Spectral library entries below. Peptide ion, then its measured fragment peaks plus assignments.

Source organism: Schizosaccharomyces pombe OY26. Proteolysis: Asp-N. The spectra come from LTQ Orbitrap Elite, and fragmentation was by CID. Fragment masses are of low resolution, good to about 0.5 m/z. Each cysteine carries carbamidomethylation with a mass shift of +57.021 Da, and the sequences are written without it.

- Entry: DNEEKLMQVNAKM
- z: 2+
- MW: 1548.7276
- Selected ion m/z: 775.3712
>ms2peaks
396.41;120  463.26;300[y4]  471.34;149  488.28;122[b4]  544.17;208  562.45;236[y5]  596.49;231[y10^2]  600.26;147  636.92;125  643.61;181
652.19;150  658.44;168  661.22;225  672.31;162  673.33;252[y6-17]  690.45;270[y6]  692.79;304  694.41;147  700.10;159  701.19;204
701.91;172  709.07;455  710.11;513  711.39;302[b6-18]  712.51;268  713.70;405  718.16;1000[y12^2]  721.75;133  722.63;157  728.30;127
729.38;578[b6]  730.55;360  732.11;269  736.69;149  740.51;279  741.23;237  745.15;149  746.34;202  748.89;200  785.53;157
804.00;144  821.41;543[y7]  822.53;222[y7+i]  824.91;183  860.43;432[b7]  886.73;191  897.51;125  899.06;166  934.54;683[y8]  935.56;310[y8+i]
970.56;150  971.42;228[b8-17]  988.47;314[b8]  1006.37;133  1062.53;426[y9]  1063.66;194[y9+i]  1070.52;140[b9-17]  1087.50;308[b9]  1088.68;161[b9+i]  1191.66;169[y10]
1201.55;176[b10]  1255.52;170[b11-17]  1272.57;445[b11]  1273.76;309[b11+i]
Certainty: 0.99